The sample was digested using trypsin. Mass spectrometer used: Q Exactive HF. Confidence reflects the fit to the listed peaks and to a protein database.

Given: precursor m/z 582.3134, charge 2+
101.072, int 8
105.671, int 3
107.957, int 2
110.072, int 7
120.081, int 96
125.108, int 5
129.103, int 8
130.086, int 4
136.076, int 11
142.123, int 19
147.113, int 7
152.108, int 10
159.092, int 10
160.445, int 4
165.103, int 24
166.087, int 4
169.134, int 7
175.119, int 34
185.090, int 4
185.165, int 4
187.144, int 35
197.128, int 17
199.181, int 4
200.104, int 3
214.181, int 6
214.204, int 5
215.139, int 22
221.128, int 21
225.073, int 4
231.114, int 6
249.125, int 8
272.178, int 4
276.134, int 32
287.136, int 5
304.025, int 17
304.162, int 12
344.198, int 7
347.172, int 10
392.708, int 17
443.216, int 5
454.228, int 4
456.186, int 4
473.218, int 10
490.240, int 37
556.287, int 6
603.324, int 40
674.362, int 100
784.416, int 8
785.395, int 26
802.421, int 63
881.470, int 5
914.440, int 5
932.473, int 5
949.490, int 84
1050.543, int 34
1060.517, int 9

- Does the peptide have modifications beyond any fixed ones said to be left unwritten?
  Modifications to report: none.

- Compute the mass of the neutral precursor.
  Computed: 1162.612 Da. Method: (m/z − 1.00728) × 2.

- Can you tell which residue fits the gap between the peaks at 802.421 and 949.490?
  The observed gap, 147.069, agrees with the residue mass of phenylalanine (F), 147.068.

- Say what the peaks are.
  175.12 → y1+ +R
304.16 → y2+ +E
490.24 → y3+ +W
603.32 → y4+ +L
674.36 → y5+ +A
802.42 → y6+ +Q
949.49 → y7+ +F
1050.54 → y8+ +T
215.14 → b2+ +LT
287.14 → y2-NH3+
473.22 → y3-NH3+
784.42 → y6-H2O+
785.40 → y6-NH3+
392.71 → y6-H2O++
197.13 → b2-H2O+
344.20 → b3-H2O+
187.14 → a2+
200.10 → internal-QA
221.13 → internal-TF-CO
231.11 → internal-TF-H2O
249.13 → internal-TF
276.13 → internal-FQ
347.17 → internal-FQA
101.07 → imm. Q
120.08 → imm. F
159.09 → imm. W

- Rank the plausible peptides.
  LTFQALWER
Confidence in the match: 99%
Could also be: n/a

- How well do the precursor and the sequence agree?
  The m/z calculates to 582.3140, so the error is -1.1 ppm.

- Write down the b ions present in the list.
  b2.

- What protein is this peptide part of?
  Glycosyltransferase, group 2 family protein (HCBAA847_0146, A0AAI8MKU4), residues 346 to 354.